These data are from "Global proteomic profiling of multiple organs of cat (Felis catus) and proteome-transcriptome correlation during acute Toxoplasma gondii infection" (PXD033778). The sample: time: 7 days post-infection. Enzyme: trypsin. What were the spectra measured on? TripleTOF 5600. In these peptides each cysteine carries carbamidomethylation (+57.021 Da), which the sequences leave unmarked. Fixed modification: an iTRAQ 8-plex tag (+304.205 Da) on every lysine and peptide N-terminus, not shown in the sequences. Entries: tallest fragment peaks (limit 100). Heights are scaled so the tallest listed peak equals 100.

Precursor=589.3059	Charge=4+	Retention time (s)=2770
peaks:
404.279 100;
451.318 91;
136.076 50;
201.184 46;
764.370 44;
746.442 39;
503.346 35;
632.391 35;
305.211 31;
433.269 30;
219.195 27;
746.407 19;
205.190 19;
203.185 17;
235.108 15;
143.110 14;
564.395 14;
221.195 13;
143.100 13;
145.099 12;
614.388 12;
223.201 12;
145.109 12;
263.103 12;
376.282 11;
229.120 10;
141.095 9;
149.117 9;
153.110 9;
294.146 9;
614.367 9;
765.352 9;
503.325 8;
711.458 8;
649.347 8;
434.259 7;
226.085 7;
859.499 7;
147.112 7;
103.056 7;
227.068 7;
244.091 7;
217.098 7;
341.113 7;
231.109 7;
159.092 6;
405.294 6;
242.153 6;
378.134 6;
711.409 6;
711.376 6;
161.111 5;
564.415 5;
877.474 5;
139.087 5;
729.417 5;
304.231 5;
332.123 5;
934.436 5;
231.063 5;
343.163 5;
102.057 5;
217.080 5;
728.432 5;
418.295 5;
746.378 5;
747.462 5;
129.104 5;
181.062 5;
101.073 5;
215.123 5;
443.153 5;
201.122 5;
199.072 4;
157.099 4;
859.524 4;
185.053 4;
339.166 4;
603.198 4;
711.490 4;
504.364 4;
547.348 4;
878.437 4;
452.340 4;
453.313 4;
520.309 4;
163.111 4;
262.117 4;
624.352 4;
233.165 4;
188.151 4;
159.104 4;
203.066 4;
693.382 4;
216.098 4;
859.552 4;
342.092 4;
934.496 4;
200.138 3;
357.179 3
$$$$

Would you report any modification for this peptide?
No, none to report.

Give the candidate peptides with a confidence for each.
VVENLQDDFDFNYK
Match confidence: high
Runners-up: -

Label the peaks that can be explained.
  451.32 y(1)
  614.39 y(2)
  728.43 y(3)
  404.28 b(1)
  503.35 b(2)
  632.39 b(3)
  746.44 b(4)
  859.52 b(5)
  711.41 y(3)-17
  729.42 b(4)-17
  376.28 a(1)
  339.17 int(ENL-18)
  343.16 int(VEN)
  357.18 int(ENL)
  101.07 imm(Q)
  102.06 imm(E)
  136.08 imm(Y)
  305.21 cleaved tag

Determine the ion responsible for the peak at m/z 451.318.
Peak at m/z 451.318, assigned y(1): the last residue (K), charge 1+.